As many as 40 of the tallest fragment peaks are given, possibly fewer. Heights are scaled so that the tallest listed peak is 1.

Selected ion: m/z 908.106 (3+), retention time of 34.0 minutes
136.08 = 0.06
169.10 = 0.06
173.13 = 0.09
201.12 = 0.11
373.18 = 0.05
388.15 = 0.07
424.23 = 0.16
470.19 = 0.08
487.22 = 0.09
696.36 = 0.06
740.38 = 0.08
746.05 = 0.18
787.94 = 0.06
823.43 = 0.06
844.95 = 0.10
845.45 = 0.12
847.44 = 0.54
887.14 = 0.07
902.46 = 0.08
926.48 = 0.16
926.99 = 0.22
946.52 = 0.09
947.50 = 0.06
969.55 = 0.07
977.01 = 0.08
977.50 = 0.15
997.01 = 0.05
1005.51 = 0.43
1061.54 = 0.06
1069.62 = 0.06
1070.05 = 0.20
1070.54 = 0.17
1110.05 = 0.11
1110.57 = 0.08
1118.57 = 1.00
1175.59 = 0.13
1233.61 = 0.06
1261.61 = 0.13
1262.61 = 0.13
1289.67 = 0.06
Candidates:
  VTGDNPEGTYNALEQYGRNLVGQAR - 0.90
Modified residues: none | Formula: C115H180N36O41 | Calculated monoisotopic mass: 2721.3107 Da | Explained intensity: 63% | Backbone bonds with an ion: 9 of 24 | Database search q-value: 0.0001 | Protein match: Chaperone protein ClpB (clpB, A0A8S0WGE1) | Residues: 152-176 | Measured neutral mass: 2721.296 Da | Stretches of unproven order: V1-T2, G3-D4, A12-R25
Peaks accounted for: 787.94 y14++, 844.95 y15++, 926.48 y16++, 977.01 y17++, 1005.51 y18++, 1070.05 y19++, 1118.57 y20++, 1175.59 y21++, 1261.61 y23++, 201.12 b2, 373.18 b4, 487.22 b5, 997.01 y18-NH3++, 1061.54 y19-NH3++, 1110.05 y20-NH3++, 470.19 b5-NH3, 173.13 a2, 388.15 TGDN internal, 136.08 Y immonium, 845.45 y15++ isotope, 926.99 y16++ isotope, 977.50 y17++ isotope

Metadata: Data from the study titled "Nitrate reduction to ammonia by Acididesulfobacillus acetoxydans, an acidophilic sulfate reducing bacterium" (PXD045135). Sample: Acididesulfobacillus acetoxydans. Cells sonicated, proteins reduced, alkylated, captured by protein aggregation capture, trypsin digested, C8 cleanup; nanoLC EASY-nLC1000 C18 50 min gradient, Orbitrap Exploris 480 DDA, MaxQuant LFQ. Conditions of this sample: strain: DSM 29876; material: cells; medium: anoxic basal medium with glycerol and yeast extract; time: mid-exponential phase; treatment: sulfate as electron acceptor (20 mM sulfate). Proteins were digested with trypsin. How were the spectra acquired? On Orbitrap Exploris 480, using HCD.